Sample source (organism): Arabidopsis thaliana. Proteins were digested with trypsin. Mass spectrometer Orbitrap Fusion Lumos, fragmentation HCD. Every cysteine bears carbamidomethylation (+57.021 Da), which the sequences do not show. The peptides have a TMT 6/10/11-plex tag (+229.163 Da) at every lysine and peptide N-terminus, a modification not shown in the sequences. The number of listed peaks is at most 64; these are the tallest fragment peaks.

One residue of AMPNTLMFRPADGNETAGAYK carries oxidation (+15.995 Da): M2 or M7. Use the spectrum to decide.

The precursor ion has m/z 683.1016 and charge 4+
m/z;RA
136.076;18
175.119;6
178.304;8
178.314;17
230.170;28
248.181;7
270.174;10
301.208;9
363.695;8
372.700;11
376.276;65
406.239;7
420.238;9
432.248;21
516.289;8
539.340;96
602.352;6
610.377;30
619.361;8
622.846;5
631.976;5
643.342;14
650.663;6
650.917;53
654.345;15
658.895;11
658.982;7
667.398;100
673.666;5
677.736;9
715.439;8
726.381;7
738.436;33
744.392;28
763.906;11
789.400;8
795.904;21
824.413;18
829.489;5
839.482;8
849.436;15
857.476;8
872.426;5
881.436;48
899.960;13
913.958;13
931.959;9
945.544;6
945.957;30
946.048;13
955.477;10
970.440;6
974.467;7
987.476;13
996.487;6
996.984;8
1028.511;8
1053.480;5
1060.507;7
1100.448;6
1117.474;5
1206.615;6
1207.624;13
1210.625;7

The modification must be on M7, not on M2, to fit b2 at 432.248, b4 at 643.342 and b5 at 744.392. site: M7 | peptide: AMPNTLM[+15.9949]FRPADGNETAGAYK.

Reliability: 99%
Peak annotations: 667.398 (y4), 539.340 (y2), 376.276 (y1), 881.436 (b14^2), 738.436 (y5), 945.957 (b15^2), 610.377 (y3), 744.392 (b5), 230.170 (whole tag), 795.904 (b12^2), 432.248 (b2), 136.076 (Y immonium), 824.413 (b13^2), 654.345 (b9^2), 643.342 (b4), 987.476 (b7-NH3), 270.174 (y2^2), 301.208 (b1), 839.482 (y6), 996.984 (b16^2 M+1), 857.476 (b6), 1060.507 (b18^2), 726.381 (b5-H2O), 996.487 (b16^2), 872.426 (b14-H2O^2)